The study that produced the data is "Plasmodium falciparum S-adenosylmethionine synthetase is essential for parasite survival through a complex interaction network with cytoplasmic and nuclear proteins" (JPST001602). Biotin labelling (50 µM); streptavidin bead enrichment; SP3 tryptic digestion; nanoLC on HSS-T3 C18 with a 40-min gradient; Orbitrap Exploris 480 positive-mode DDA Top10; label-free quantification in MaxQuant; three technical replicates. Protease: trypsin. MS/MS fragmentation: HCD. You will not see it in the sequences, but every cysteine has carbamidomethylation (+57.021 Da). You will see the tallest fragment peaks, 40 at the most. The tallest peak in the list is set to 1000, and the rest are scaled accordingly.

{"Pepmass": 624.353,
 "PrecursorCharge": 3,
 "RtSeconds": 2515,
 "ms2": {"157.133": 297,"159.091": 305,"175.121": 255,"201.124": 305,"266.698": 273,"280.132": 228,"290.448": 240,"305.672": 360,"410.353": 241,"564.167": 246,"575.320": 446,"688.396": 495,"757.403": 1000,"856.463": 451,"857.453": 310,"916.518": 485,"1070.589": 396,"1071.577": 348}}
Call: IRNEPFVVDILNSLNK
P(correct): 90%
Elemental formula: C84H139N23O25; Calculated mass: 1870.0312 Da; Matched intensity: 53%; Bond coverage: 6 of 15; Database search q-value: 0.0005; Order taken from the database: I1-P5, D9-I10, N12-K16
Ions assigned: [(757.403, "b6"), (688.396, "y6"), (916.518, "y8"), (856.463, "b7"), (575.320, "y5"), (305.672, "b5(2+)"), (201.124, "int(SL)")]